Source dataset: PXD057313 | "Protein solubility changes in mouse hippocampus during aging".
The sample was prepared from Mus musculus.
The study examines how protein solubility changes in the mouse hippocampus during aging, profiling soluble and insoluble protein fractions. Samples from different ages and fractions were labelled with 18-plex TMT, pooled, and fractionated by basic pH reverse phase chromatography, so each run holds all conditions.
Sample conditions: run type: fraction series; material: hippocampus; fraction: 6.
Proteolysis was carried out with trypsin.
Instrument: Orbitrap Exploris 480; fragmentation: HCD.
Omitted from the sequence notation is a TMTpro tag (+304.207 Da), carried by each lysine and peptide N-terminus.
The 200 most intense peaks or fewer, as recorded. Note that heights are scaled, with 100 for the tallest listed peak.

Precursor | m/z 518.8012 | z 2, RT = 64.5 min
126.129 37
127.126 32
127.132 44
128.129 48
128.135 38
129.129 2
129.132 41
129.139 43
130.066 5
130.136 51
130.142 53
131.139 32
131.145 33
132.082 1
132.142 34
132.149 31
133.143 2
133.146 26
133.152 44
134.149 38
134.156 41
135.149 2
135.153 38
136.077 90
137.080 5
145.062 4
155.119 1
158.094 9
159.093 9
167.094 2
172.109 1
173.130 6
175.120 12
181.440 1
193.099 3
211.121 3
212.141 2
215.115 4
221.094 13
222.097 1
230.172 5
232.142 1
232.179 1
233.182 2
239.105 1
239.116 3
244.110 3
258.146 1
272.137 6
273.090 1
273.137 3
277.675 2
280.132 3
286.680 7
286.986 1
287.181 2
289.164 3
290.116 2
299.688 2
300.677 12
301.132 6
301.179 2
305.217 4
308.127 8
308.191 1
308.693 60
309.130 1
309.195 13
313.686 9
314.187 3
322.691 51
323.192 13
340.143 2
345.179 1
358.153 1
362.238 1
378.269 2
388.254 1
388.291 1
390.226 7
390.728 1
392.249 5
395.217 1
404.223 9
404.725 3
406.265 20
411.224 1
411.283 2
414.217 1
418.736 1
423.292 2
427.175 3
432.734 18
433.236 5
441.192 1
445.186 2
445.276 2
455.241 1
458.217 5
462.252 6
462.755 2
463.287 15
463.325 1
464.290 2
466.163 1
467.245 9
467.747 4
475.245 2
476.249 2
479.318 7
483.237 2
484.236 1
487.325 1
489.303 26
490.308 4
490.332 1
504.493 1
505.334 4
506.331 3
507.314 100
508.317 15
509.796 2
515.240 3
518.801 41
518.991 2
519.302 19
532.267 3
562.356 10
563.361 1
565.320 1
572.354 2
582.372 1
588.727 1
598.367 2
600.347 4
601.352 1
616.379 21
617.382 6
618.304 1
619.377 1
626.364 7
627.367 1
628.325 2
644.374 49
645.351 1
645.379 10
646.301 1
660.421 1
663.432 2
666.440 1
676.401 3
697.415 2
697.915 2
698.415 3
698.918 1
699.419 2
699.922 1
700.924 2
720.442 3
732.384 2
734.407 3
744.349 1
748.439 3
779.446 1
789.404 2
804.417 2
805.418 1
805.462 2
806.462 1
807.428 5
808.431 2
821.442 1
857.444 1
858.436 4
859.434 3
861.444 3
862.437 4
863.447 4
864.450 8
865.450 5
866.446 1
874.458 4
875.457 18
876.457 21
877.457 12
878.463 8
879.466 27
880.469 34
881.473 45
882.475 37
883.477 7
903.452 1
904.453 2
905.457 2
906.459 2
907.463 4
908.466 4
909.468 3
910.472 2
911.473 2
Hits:
- SLGWGGR, probability 0.90
Calculated monoisotopic mass: 1035.5786 Da | Bonds covered: 6 of 6 | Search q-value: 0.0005 | Protein's organism: Mus musculus | Stretches of unproven order: none
Fragment matches: 126.13: tag reporter; 127.13: tag reporter; 127.13: tag reporter; 128.13: tag reporter; 128.14: tag reporter; 129.13: tag reporter; 129.13: tag reporter; 129.14: tag reporter; 130.14: tag reporter; 130.14: tag reporter; 131.14: tag reporter; 131.15: tag reporter; 132.14: tag reporter; 132.15: tag reporter; 133.14: tag reporter; 133.15: tag reporter; 133.15: tag reporter; 134.15: tag reporter; 134.16: tag reporter; 135.15: tag reporter; 135.15: tag reporter; 158.09: y1-17; 159.09: imm. W; 175.12: y1; 215.12: y2-17; 232.14: y2; 272.14: y3-17; 289.16: y3; 305.22: intact tag; 392.25: b1; 458.22: y4-17; 475.25: y4; 487.33: b2-18; 505.33: b2; 509.80: p-18^2+; 515.24: y5-17; 518.80: p^2+; 519.30: p^2+ isotope; 532.27: y5; 562.36: b3; 563.36: b3 isotope; 628.33: y6-17; 645.35: y6; 720.44: a4; 748.44: b4; 805.46: b5; 806.46: b5 isotope